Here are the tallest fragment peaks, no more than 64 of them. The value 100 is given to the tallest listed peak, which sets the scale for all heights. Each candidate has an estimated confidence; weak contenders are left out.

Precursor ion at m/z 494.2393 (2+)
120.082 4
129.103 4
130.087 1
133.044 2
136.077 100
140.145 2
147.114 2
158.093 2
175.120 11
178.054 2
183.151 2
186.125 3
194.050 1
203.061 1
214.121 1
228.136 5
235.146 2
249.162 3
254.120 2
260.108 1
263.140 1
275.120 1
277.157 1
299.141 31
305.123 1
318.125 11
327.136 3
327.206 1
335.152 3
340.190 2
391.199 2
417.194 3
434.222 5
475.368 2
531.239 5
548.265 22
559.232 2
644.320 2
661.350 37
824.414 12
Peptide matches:
- YYINVC[Carbamidomethyl]R: 99%
Calculated monoisotopic mass: 986.4644 Da
Matched intensity: 89%
Bonds covered: 6 of 6
Organism: Homo sapiens
Neutral mass: 986.464 Da
Order not shown by the fragments: none
Assigned peaks: imm. C(cam) (133.044); imm. Y (136.077); y(1)-NH3 (158.093); y(1) (175.120); internal NV-CO (186.125); internal NV (214.121); internal IN (228.136); internal YI-CO (249.162); internal VC[Carbamidomethyl] (260.108); internal YI (277.157); a(2) (299.141); y(2)-NH3 (318.125); b(2) (327.136); internal INV (327.206); y(2) (335.152); internal YIN (391.199); y(3)-NH3 (417.194); y(3) (434.222); y(4)-NH3 (531.239); y(4) (548.265); y(5)-NH3 (644.320); y(5) (661.350); y(6) (824.414)

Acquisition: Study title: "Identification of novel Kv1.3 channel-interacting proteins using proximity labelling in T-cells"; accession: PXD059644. The biological material was derived from Homo sapiens. Experimental condition: strain: Jurkat clone E6-1; material: cells; medium: RPMI-1640 with 10% FBS. The proteins underwent trypsin digestion. Data acquired on Q Exactive. The software merged each recognised isotope cluster into one peak at charge 1.